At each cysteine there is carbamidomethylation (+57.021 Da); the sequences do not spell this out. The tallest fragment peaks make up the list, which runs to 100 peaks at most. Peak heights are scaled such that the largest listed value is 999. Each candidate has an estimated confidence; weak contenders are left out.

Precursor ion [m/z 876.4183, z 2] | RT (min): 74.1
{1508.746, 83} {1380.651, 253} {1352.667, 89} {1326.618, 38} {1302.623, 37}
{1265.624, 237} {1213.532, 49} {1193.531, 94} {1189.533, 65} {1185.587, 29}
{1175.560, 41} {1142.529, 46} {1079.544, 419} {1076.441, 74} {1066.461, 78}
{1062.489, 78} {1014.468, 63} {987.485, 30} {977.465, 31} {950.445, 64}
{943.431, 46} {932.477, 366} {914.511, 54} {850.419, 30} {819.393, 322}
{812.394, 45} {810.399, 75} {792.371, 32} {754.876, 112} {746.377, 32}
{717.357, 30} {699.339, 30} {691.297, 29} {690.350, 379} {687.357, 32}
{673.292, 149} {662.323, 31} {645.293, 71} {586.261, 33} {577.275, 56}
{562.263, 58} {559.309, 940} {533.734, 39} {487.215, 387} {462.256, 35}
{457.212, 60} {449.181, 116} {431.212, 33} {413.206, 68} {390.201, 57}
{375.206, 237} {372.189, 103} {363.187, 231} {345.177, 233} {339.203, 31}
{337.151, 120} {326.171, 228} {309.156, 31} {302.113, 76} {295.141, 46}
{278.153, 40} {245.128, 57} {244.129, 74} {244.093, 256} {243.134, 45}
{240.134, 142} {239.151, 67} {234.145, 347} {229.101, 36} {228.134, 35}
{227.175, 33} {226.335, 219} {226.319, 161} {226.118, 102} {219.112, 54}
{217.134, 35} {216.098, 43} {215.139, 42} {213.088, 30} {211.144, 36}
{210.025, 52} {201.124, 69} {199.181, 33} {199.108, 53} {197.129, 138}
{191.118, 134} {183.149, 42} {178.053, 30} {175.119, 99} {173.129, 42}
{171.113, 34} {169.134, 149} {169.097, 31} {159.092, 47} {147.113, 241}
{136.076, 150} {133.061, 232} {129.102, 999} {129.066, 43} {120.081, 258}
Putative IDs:
- DQKDWFIEMPVESK [99%]
Mods: none
Elemental formula: C79H118N18O25S
Precursor error: -0.9 ppm
Explained intensity: 67%
Protein's organism: Rattus norvegicus
Observed mass: 1750.822 Da
Interpreted peaks: imm. F = 120.081, y1-H2O = 129.102, y1 = 147.113, imm. W = 159.092, PV-CO internal = 169.134, PV internal = 197.129, IE-CO internal = 215.139, a2 = 216.098, MP internal = 229.101, y2 = 234.145, IE internal = 243.134, b2 = 244.093, KD internal = 244.129, DW internal = 302.113, PVE internal = 326.171, y3-H2O = 345.177, y3 = 363.187, b3 = 372.189, FIE internal = 390.201, PVES internal = 413.206, DWF internal = 449.181, EMPV internal = 457.212, y4 = 462.256, b4 = 487.215, y5 = 559.309, DWFI internal = 562.263, KDWF internal = 577.275, b5 = 673.292, y6 = 690.350, y12++ = 754.876, y13-NH3++ = 810.399, y7 = 819.393, y8 = 932.477, b8 = 1062.489, y9 = 1079.544, b9 = 1193.531, y10 = 1265.624, y11 = 1380.651, y12 = 1508.746

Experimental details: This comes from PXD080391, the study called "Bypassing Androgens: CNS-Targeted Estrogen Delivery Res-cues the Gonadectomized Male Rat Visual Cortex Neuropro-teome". Sample organism: Rattus norvegicus. Conditions of this sample: strain: Brown Norway; material: visual cortex; treatment: orchiectomy. Digestion protease: trypsin. Spectra from Orbitrap Exploris 480.